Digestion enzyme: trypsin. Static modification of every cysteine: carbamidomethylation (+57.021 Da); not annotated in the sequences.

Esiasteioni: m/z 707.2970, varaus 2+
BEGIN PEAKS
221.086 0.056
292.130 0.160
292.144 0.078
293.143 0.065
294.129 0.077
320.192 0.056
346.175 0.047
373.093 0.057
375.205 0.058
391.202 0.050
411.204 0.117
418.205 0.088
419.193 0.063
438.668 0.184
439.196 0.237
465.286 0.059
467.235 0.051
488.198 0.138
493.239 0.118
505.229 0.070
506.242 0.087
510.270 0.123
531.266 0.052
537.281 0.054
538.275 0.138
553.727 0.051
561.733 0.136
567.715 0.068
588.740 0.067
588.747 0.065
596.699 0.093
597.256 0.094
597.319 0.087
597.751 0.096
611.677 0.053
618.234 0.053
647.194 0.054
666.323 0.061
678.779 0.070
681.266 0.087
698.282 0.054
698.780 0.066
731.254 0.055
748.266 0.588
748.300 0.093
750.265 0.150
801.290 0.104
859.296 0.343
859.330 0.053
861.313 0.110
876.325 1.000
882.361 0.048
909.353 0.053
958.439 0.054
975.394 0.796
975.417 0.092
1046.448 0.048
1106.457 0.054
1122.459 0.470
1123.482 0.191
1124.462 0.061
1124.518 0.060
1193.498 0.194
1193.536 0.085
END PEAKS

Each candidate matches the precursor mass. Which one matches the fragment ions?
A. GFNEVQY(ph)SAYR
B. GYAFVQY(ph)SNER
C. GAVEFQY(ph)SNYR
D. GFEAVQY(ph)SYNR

B, that is, GYAFVQY(ph)SNER. Matches among the b and y ions: 1 for A, 16 for B, 1 for C and 1 for D.

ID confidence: secure
Peak annotations: 292.130 (b3+), 375.205 (internal FVQ), 411.204 (a4+), 418.205 (y3+), 438.668 (y6++), 439.196 (b4+), 488.198 (y7++), 505.229 (y4+), 561.733 (y8++), 588.740 (y9-NH3++), 597.256 (y9++), 618.234 (internal FVQY(ph)), 666.323 (b6+), 678.779 (y10++), 698.282 (parent-H2O++), 698.780 (parent-NH3++), 748.266 (y5+), 859.296 (y6-NH3+), 876.325 (y6+), 909.353 (b7+), 975.394 (y7+), 1122.459 (y8+), 1193.498 (y9+)